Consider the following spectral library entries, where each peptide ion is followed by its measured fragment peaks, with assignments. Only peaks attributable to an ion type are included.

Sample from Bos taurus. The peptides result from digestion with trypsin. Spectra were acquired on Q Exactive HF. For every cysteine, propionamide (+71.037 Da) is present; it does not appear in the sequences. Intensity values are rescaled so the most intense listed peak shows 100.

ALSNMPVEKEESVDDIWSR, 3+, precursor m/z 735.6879
157.133(60) <a2>
169.133(10) <internal PV-CO>
175.118(15) <y1>
185.128(27) <b2>
197.128(10) <internal PV>
202.082(25) <internal SN>
262.150(11) <y2>
326.170(18) <internal PVE>
333.121(18) <internal SNM>
448.230(14) <y3>
517.242(11) <b5>
561.311(23) <y4>
676.340(23) <y5>
737.839(13) <y12-H2O²⁺>
746.844(16) <y12²⁺>
791.362(40) <y6>
836.401(13) <y14-NH3²⁺>
844.909(100) <y14²⁺>
890.435(16) <y7>
910.427(14) <y15²⁺>
959.465(16) <y8-H2O>
967.441(11) <y16²⁺>
977.466(32) <y8>
1010.965(50) <y17²⁺>
1235.555(28) <y10>
1363.658(13) <y11>
How sure: very high

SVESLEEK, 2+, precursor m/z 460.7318
72.081(11) <immonium V>
84.045(3) <immonium E-H2O>
84.081(7) <immonium K-NH3>
86.097(28) <immonium L/I>
102.055(6) <immonium E>
129.102(11) <y1-H2O>
130.086(6) <y1-NH3>
147.113(16) <y1>
159.113(100) <a2>
173.129(4) <internal SL-CO>
187.108(30) <b2>
201.123(5) <internal SL>
215.139(4) <internal LE-CO>
243.135(4) <internal LE>
258.144(12) <y2-H2O>
276.155(18) <y2>
316.152(2) <b3>
372.178(2) <internal LEE>
387.187(5) <y3-H2O>
405.199(4) <y3>
452.224(2) <parent-NH3²⁺>
518.286(3) <y4>
605.313(9) <y5>
716.345(6) <y6-H2O>
734.354(23) <y6>
How sure: very high